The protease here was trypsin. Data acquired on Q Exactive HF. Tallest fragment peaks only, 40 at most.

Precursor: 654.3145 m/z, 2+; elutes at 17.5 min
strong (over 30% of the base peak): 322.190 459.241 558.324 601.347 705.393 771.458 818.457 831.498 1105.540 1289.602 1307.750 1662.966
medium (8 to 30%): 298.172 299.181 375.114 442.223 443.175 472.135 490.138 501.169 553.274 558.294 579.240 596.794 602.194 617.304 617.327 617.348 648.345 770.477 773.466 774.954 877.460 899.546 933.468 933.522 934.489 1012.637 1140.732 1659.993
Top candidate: DSGDDIFVHFR (prob. 90%)
Calculated monoisotopic mass: 1306.5942 Da
Precursor error: +15.5 ppm
Cleavages seen: 8 of 10
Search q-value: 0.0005
Observed mass: 1306.614 Da
Stretches of unproven order: G3-D4, F10-R11
Ion assignments:
ion	m/z
y2	322.190
y3	459.241
y4	558.324
y5	705.393
y6	818.457
y9	1105.540
y9^2	553.274
y10^2	596.794
b4	375.114
b5	490.138
y3-NH3	442.223
b5-H2O	472.135